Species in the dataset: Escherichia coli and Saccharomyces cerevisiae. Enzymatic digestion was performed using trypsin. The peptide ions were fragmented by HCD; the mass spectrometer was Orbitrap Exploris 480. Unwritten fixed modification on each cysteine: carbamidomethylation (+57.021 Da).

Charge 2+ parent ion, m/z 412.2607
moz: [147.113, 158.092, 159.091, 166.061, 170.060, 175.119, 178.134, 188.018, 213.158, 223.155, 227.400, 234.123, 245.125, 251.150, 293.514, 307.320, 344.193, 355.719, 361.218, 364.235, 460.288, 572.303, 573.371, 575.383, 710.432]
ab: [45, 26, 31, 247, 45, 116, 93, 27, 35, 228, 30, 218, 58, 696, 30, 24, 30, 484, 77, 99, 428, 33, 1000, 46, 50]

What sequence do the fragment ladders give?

The precursor ion (m/z 412.2607, charge 2+) has a neutral mass of 822.507 Da.

From the C-terminus, the y series, with water plus one proton (19.018) as its origin:
y1 175.119: +156.101 = R
y? 361.218: +186.099 = a gap that may be W, or S + V (this step gives no order)
y? 460.288: +99.070 = V
y? 573.371: +113.083 = L/I
y? 710.432: +137.061 = H
Gap between the last y ion and the whole peptide (MH+): 113.08 = L/I

b series read N-terminus first; origin at a proton (1.007):
b2 251.150: +250.143 = a gap that may be H + L/I (this step gives no order)
b3 364.235: +113.085 = L/I

From these steps alone: LHLV{186.099}R. Leu and Ile weigh the same, so both are written L.

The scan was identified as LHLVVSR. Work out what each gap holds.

186.099 Da is VS, whose residues add up to 186.100.
Calculated mass 822.508 Da; observed 822.507 Da.

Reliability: near certain
Fragment annotation: 158.092 is y1-NH3; 175.119 is y1; 213.158 is int(LV); 223.155 is a2; 245.125 is y2-NH3; 251.150 is b2; 344.193 is y3-NH3; 355.719 is y6++; 361.218 is y3; 364.235 is b3; 460.288 is y4; 573.371 is y5; 710.432 is y6